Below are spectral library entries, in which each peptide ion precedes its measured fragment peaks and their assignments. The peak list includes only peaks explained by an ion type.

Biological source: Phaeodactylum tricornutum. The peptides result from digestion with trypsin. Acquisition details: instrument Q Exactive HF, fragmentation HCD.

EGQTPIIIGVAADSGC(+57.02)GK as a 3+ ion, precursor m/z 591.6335
-----
242.15 / 999 = int. VAA,
508.22 / 854 = y5,
129.10 / 796 = y1-H2O,
694.28 / 617 = y7,
765.32 / 591 = y8,
623.24 / 446 = y6,
921.41 / 387 = y10,
204.13 / 372 = y2,
147.11 / 355 = y1,
297.12 / 343 = b3-H2O,
364.16 / 312 = y3,
130.09 / 300 = y1-NH3,
421.18 / 294 = y4,
101.07 / 288 = immonium Q,
187.11 / 269 = y2-NH3,
228.13 / 259 = int. GVA,
102.06 / 250 = a1,
398.17 / 240 = b4-H2O,
909.50 / 236 = b9,
626.31 / 214 = b6,
721.39 / 212 = b7-H2O,
341.22 / 206 = int. IGVA,
324.23 / 202 = int. PII,
416.18 / 117 = b4,
186.12 / 117 = y2-H2O
-----
Probability: 99%